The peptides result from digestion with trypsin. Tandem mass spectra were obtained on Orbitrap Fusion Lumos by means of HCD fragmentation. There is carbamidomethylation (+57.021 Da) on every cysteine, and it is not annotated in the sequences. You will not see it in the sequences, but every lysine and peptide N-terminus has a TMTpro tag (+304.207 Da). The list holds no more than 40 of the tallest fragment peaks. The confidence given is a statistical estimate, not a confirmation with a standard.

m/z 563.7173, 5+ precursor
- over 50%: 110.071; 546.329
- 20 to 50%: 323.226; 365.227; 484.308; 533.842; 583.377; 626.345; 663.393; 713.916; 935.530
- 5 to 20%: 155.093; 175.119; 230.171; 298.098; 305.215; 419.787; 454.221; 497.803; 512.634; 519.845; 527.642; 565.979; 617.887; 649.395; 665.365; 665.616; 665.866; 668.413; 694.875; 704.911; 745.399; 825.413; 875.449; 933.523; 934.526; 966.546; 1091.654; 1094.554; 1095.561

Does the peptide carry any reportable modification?
No reportable modification.

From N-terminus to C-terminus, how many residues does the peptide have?
Length: 17 residues.

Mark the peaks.
| m/z | ion |
|---|---|
| 175.119 | y1+ |
| 497.803 | y7++ |
| 1091.654 | y8+ |
| 546.329 | y8++ |
| 626.345 | y9++ |
| 694.875 | y10++ |
| 745.399 | y11++ |
| 825.413 | y12++ |
| 419.787 | b2++ |
| 484.308 | b3++ |
| 533.842 | b4++ |
| 583.377 | b5++ |
| 663.393 | b6++ |
| 713.916 | b7++ |
| 704.911 | b7-H2O++ |
| 1095.561 | b15-H2O++ |
| 298.098 | int(HC) |
| 110.071 | imm H |
| 305.215 | intact tag |

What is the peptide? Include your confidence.
TKEVVCTHCPTGTAGKR, 0.99

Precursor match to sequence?
The calculated value is m/z 563.7165, and the resulting error is +1.4 ppm.